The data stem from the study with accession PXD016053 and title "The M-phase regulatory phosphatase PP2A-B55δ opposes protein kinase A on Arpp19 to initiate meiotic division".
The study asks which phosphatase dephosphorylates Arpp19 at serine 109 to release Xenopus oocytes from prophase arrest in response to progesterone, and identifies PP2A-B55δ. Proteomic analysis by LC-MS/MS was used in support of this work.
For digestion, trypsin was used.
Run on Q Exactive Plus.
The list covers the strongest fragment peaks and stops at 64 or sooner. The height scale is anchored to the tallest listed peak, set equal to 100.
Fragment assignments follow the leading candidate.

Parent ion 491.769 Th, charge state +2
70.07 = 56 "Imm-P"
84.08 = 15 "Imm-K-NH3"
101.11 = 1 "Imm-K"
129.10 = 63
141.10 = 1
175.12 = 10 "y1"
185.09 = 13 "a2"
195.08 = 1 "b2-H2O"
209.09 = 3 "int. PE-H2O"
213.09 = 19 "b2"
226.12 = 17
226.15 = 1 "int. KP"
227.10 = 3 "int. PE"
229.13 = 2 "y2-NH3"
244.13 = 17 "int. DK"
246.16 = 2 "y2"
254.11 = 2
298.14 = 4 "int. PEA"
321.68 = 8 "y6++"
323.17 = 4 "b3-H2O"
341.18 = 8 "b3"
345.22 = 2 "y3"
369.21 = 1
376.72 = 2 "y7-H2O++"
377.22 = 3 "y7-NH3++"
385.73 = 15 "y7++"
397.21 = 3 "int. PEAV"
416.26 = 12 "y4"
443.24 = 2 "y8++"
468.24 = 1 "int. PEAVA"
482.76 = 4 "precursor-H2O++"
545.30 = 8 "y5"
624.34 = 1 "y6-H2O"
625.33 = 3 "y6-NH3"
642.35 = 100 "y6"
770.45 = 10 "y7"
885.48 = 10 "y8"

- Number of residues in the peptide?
  Number of residues: 9.

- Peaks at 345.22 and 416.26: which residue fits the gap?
  That is a gap of 71.04, so it matches alanine (A) (residue mass 71.04).

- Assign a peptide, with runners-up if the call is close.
  * PDKPEAVAR, very high, 99%

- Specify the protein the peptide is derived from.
  Glutathione synthetase (gss, P35668), residues 322 to 330 (not unique: other genes encoding it, 1).